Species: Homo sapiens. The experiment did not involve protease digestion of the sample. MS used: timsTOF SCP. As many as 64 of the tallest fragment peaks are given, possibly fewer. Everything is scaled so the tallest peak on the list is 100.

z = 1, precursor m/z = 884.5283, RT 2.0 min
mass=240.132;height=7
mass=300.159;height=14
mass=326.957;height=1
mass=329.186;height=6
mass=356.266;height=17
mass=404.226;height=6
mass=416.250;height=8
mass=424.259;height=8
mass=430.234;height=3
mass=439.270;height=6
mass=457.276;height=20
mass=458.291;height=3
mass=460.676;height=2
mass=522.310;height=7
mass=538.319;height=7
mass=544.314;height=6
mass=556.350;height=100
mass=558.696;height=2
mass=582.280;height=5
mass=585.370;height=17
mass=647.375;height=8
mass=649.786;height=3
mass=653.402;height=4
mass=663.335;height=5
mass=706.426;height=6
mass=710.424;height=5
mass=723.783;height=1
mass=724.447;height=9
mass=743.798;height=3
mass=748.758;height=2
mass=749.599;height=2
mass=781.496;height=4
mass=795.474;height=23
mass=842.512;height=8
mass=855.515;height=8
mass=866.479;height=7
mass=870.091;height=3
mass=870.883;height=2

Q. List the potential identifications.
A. {"AEVKKPAAA": "firm"}

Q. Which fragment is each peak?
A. 240.132 = PAA internal, 300.159 = b3, 329.186 = y4, 356.266 = VKK internal, 457.276 = y5, 556.350 = b5, 585.370 = y6, 653.402 = b6, 706.426 = b7-H2O, 724.447 = b7, 795.474 = b8

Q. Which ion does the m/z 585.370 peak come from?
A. That peak, m/z 585.370, is y6: the last 6 residues (KKPAAA), charge 1+.

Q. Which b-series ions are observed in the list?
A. b3, b5, b6, b7 and b8.

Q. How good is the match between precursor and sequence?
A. Computed m/z 884.5200, giving +9.4 ppm error.